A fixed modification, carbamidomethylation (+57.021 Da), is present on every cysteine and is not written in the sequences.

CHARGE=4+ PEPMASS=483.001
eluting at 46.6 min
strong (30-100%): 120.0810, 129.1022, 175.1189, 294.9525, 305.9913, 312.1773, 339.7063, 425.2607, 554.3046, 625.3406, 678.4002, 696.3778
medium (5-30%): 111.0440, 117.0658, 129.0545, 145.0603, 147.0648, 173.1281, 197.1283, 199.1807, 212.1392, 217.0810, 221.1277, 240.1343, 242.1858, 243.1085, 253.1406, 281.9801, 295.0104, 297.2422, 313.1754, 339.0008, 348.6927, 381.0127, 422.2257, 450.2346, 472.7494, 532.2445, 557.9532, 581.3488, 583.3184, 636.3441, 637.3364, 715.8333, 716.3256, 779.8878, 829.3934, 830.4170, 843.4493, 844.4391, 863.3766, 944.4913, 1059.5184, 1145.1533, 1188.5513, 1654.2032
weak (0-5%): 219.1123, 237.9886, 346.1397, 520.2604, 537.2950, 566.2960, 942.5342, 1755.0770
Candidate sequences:
  GSILKNQEDTFAAELHR (confident)
PTMs: none
Formula: C83H133N25O28
From protein: Gamma-tubulin complex component 4 (TUBGCP4, Q9UGJ1)
Location: 297-313
Residues whose order the peaks leave open: G1-S2, N6-Q7
Fragment matches:
625.3406 → y5
696.3778 → y6
120.0810 → Imm-F
554.3046 → y4
425.2607 → y3
175.1189 → y1
312.1773 → y2
240.1343 → b3-H2O
348.6927 → y6(2+)
313.1754 → y5(2+)
843.4493 → y7
557.9532 → y14(3+)
117.0658 → a2
472.7494 → y8(2+)
422.2257 → y7(2+)
145.0603 → b2
715.8333 → y12(2+)
944.4913 → y8
1188.5513 → y10
217.0810 → int. DT
242.1858 → int. LK
243.1085 → int. NQ
1059.5184 → y9
779.8878 → y13(2+)
520.2604 → y13(3+)
219.1123 → int. FA

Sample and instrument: Sample from Homo sapiens. Proteolysis: trypsin. Ion dissociation was performed by HCD.